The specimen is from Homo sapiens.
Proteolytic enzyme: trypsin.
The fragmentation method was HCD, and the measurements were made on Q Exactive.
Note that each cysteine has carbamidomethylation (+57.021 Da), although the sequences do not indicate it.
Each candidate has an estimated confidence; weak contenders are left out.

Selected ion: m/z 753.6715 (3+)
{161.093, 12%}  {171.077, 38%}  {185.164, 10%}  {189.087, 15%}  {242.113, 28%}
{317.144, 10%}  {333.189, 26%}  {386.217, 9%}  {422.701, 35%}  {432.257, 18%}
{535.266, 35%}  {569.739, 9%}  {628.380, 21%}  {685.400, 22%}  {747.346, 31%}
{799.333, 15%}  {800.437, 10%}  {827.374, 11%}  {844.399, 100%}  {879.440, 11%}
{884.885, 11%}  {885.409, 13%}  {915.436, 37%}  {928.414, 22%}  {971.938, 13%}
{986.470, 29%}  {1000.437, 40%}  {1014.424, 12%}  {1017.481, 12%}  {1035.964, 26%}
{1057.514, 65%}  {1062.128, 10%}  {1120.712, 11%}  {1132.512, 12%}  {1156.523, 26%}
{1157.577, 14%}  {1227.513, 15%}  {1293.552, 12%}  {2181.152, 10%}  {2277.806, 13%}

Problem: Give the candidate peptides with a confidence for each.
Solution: STAGSSGSDESHVAAAPPDICSR
How sure: 99%
Other candidates: -

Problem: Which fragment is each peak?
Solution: 535.266 [y(4)], 747.346 [y(6)], 844.399 [y(7)], 422.701 [y(7)^2], 915.436 [y(8)], 986.470 [y(9)], 1057.514 [y(10)], 884.885 [y(17)^2], 928.414 [y(18)^2], 971.938 [y(19)^2], 1000.437 [y(20)^2], 1035.964 [y(21)^2], 189.087 [b(2)], 317.144 [b(4)], 827.374 [y(7)-NH3], 171.077 [b(2)-H2O], 242.113 [b(3)-H2O], 161.093 [a(2)]

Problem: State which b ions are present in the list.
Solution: b2 and b4.

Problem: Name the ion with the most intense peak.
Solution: m/z 844.399 is identified as y(7), representing the last 7 residues (PPDICSR), charge 1+.

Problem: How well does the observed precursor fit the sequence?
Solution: Calc. m/z 753.6696, error +2.5 ppm.